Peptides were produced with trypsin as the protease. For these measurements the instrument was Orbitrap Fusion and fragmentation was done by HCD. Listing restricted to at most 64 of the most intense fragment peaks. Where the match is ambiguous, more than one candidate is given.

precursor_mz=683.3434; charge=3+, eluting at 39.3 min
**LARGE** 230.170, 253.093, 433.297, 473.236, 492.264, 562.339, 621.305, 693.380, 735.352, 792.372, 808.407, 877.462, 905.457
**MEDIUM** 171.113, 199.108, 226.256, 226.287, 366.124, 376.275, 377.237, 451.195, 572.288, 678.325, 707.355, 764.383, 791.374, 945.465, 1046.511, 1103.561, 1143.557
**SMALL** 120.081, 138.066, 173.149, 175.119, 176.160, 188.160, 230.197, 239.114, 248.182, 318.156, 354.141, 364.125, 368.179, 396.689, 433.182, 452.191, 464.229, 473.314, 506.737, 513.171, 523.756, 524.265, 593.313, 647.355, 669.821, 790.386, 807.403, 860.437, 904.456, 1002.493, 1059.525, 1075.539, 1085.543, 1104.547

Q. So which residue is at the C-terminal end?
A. K, lysine.

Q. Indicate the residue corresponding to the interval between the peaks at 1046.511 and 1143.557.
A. Difference 97.046, in line with proline (P) (residue mass 97.053).

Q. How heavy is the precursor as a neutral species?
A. 2047.008 Da = 3 × (m/z − 1.00728).

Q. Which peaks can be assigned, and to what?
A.
- y1+ +K(tmt), 376.275
- y2+ +G, 433.297
- y3+ +E, 562.339
- y4+ +M, 693.380
- y5+ +D, 808.407
- y6+ +H, 945.465
- y6++, 473.236
- y7+ +T, 1046.511
- y7++, 523.756
- y8+ +P, 1143.557
- y8++, 572.288
- b1+ +(tmt)-F, 377.237
- b2+ +D, 492.264
- b3+ +E, 621.305
- b4+ +N, 735.352
- b5+ +G, 792.372
- b6+ +L, 905.457
- b8+ +PT, 1103.561
- b10++ +HD, 678.325
- y5-NH3+, 791.374
- y6-H2O++, 464.229
- b8-H2O+, 1085.543
- a3+, 593.313
- a4+, 707.355
- a6+, 877.462
- int(GL), 171.113
- int(PT), 199.108
- int(TH), 239.114
- int(HD), 253.093
- int(THD), 354.141
- int(PTHD), 451.195
- imm(F), 120.081
- cleaved tag, 230.170

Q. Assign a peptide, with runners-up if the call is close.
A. (tmt)-FDENGLPTHDMEGK(tmt)
Posterior probability: 99%
Other candidates: nothing close

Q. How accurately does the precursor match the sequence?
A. Calculation gives m/z 683.3435, hence an error of -0.1 ppm.

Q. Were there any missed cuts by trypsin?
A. Missed sites: 0.

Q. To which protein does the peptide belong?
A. Cysteine--tRNA ligase, cytoplasmic (CARS1, P49589), residues 701 to 714.